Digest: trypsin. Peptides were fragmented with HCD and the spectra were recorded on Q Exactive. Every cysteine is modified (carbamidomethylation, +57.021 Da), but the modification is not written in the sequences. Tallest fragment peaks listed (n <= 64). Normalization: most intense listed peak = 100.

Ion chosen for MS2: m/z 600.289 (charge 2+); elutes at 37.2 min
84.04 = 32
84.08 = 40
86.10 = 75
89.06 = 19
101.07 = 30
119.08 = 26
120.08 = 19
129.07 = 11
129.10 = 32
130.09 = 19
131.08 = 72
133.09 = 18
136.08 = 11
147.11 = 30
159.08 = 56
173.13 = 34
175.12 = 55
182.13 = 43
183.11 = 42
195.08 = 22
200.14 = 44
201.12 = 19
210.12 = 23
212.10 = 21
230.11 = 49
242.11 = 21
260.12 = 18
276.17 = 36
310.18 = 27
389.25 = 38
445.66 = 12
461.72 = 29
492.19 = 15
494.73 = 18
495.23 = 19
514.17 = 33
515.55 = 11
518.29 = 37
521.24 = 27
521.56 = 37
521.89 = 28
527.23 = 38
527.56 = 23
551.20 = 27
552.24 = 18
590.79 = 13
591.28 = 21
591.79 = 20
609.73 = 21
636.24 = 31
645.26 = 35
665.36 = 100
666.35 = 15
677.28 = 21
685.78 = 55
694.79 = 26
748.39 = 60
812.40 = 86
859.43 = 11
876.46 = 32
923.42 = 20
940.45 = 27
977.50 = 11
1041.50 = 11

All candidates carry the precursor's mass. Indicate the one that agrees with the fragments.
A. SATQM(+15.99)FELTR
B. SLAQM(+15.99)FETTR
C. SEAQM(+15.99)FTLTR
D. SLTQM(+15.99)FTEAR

Candidate A.

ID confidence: 0.99
Identified fragments: Imm-E-H2O = 84.04, Imm-L/I = 86.10, Imm-Q = 101.07, Imm-F = 120.08, a2+ = 131.08, b2+ = 159.08, y1+ = 175.12, b3-H2O+ = 242.11, b3+ = 260.12, y2+ = 276.17, y3+ = 389.25, y7-H2O++ = 461.72, y4+ = 518.29, prec-H2O++ = 591.28, y5+ = 665.36, y6-CH4SO+ = 748.39, y6+ = 812.40, y7-CH4SO+ = 876.46, y7-NH3+ = 923.42, y7+ = 940.45, y8-CH4SO+ = 977.50, y8+ = 1041.50